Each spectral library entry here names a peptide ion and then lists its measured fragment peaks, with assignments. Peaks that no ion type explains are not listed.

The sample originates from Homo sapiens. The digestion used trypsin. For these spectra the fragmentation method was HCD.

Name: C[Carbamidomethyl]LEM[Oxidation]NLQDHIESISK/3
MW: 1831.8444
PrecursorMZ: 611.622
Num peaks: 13
110.072 13 Imm-H
129.102 42 y1-H2O+
130.086 20 y1-NH3+
133.043 27 a1+
147.113 21 y1+
216.133 9 y2-H2O+
234.145 34 y2+
246.127 100 a2+
274.123 10 b2+
434.263 10 y4+
563.300 12 y5+
813.449 8 y7+
928.478 10 y8+
Confidence in the match: 0.99